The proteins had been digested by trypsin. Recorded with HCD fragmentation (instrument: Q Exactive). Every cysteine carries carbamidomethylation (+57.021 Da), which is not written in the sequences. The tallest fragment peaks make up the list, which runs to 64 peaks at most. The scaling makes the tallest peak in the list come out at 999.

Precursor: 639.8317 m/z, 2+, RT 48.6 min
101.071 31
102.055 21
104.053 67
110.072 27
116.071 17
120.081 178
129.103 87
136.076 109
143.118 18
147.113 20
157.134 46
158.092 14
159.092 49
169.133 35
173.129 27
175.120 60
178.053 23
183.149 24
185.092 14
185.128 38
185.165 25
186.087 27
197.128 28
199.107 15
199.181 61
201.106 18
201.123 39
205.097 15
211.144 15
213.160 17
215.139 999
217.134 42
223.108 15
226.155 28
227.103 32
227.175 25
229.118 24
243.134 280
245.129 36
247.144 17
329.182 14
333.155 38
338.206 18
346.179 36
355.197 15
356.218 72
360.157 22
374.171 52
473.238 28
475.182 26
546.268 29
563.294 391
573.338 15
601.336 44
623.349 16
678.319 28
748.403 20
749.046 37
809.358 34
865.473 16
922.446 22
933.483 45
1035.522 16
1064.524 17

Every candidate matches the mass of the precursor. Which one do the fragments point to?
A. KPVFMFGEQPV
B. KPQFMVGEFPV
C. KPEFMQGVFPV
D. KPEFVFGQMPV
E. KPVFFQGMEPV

D, sequence KPEFVFGQMPV. Matching the b and y ions to the spectrum gives 3 for A, 3 for B, 4 for C, 9 for D and 3 for E.

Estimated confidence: 0.85
Peak assignments: 215.139 is y2; 120.081 is imm F; 104.053 is imm M; 374.171 is int(PEF); 933.483 is b8; 601.336 is b5; 333.155 is int(FGQ); 346.179 is y3; 101.071 is imm Q; 473.238 is int(PEFV); 197.128 is y2-H2O; 678.319 is y6; 226.155 is b2; 102.055 is imm E; 748.403 is b6; 1064.524 is b9; 355.197 is b3; 573.338 is a5